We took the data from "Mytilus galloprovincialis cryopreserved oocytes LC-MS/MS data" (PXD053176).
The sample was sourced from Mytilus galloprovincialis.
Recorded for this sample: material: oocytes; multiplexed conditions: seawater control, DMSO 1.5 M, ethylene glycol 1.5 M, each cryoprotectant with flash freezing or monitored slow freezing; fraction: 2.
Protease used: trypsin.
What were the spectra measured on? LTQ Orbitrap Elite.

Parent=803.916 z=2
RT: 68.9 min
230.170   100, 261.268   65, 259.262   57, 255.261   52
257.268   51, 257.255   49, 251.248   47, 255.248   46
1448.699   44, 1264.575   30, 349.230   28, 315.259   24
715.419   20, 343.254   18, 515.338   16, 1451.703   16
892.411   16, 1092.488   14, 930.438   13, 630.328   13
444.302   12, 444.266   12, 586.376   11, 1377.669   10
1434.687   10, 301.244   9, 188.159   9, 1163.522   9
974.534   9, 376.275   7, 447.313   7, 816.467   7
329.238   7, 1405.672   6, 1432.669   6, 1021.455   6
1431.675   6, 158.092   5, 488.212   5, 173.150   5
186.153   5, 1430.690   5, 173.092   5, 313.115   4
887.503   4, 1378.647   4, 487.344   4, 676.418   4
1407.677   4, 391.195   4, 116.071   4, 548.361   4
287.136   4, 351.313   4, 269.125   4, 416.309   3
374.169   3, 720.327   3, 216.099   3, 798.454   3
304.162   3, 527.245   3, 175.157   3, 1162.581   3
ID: [+229.1629]-LTAAETASQNSER
Reliability: 99%
Matched intensity: 35%
Bonds covered: 10 of 12
From protein: Laminin, gamma 1 (MGAL_10B079776, A0A8B6GPC6)
Organism: Mytilus galloprovincialis
Precursor neutral mass: 1605.817 Da
Residues the ladder does not order: Q9-N10, E12-R13
Assignments:
- y2, 304.16
- y3, 391.20
- y6, 720.33
- y8, 892.41
- y9, 1021.46
- y10, 1092.49
- y11, 1163.52
- y12, 1264.58
- b1, 343.25
- b2, 444.30
- b3, 515.34
- b4, 586.38
- b5, 715.42
- b6, 816.47
- b7, 887.50
- b8, 974.53
- y1-17, 158.09
- y2-17, 287.14
- y3-17, 374.17
- y4-17, 488.21
- b6-18, 798.45
- a1, 315.26
- a2, 416.31
- a3, 487.34
- intact tag, 230.17
Looks chimeric with: [+229.1629]-VDADANDQTAK[+229.1629]/2 at m/z 803.43, with y1 376.28, b2 444.27, y2 447.31, y3 548.36, b4 630.33, y4 676.42, b7 930.44